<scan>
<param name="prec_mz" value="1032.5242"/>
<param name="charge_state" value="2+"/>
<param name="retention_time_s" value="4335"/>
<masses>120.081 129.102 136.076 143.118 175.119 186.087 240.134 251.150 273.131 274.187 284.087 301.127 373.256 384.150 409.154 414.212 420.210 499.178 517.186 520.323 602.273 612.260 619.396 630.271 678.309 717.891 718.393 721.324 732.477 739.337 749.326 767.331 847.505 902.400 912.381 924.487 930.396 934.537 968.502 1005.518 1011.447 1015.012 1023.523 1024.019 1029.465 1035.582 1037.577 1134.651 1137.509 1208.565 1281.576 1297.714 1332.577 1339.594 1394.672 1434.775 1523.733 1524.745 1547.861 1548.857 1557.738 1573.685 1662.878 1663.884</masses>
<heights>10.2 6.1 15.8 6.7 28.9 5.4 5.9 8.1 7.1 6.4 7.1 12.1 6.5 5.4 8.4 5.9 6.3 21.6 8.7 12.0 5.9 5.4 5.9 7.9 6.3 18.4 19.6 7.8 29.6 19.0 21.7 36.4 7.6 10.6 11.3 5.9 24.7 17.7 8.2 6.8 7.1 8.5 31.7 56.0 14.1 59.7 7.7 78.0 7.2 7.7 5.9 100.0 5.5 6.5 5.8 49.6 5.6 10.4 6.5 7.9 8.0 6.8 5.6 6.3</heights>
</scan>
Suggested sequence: ESGQDLHYVTSDLVFVVR - 99%
Molecular formula: C92H142N24O30; Backbone bonds with an ion: 15 of 17; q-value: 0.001; Neutral mass: 2063.034 Da
Assigned peaks: 120.08 imm F | 136.08 imm Y | 175.12 y1 | 186.09 internal-GQ | 251.15 internal-LH | 274.19 y2 | 301.13 internal-HY | 373.26 y3 | 384.15 b4-H2O | 414.21 internal-LHY | 499.18 b5-H2O | 517.19 b5 | 520.32 y4 | 612.26 b6-H2O | 619.40 y5 | 630.27 b6 | 717.89 y12++ | 718.39 y12++ M+1 | 732.48 y6 | 739.34 a7 | 749.33 b7-H2O | 767.33 b7 | 847.51 y7 | 902.40 a8 | 912.38 b8-H2O | 924.49 y16++ | 930.40 b8 | 934.54 y8 | 1011.45 b9-H2O | 1023.52 prec-H2O++ | 1024.02 prec-NH3++ | 1029.47 b9 | 1035.58 y9 | 1134.65 y10 | 1297.71 y11 | 1332.58 b12 | 1434.78 y12 | 1547.86 y13 | 1548.86 y13 M+1 | 1662.88 y14 | 1663.88 y14 M+1

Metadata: Sample conditions: organism: Metallosphaera javensis; material: whole cells; treatment: none (host monoculture). The peptides result from digestion with trypsin. Acquisition: HCD on Orbitrap Exploris 480.